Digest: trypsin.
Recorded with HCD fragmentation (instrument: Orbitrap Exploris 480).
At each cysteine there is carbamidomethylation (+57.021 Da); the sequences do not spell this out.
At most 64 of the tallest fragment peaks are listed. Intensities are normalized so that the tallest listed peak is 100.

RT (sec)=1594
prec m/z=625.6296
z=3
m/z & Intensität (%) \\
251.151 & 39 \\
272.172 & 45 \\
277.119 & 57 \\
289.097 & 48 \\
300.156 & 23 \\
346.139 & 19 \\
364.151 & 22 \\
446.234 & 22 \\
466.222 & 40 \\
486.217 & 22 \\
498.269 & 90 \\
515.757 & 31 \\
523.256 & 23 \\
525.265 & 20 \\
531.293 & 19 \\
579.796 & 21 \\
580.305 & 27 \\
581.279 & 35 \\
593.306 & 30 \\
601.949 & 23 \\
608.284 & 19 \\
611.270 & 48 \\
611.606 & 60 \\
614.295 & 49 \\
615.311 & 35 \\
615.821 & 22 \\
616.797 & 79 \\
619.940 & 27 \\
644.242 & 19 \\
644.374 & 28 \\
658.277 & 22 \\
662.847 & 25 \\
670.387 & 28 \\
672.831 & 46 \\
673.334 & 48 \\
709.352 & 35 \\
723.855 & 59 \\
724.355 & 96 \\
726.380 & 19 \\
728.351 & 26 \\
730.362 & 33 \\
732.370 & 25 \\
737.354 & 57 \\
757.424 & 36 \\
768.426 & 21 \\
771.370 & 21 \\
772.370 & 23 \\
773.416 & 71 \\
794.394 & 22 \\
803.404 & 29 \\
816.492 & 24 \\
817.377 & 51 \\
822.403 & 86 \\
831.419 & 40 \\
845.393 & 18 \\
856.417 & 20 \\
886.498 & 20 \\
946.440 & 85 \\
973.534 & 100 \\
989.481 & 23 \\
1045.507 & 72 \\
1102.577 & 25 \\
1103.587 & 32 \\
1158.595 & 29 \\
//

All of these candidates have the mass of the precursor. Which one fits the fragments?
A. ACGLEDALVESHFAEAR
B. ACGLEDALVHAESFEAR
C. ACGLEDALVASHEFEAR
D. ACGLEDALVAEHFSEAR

Answer A: ACGLEDALVESHFAEAR.

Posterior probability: 99%
Assigned peaks: 446.234 -> y4, 593.306 -> y5, 730.362 -> y6, 946.440 -> y8, 1045.507 -> y9, 523.256 -> y9 2+, 1158.595 -> y10, 579.796 -> y10 2+, 615.311 -> y11 2+, 672.831 -> y12 2+, 737.354 -> y13 2+, 822.403 -> y15 2+, 601.949 -> y16 3+, 289.097 -> b3, 728.351 -> y13-H2O 2+, 300.156 -> internal GLE, 673.334 -> y12 2+ isotope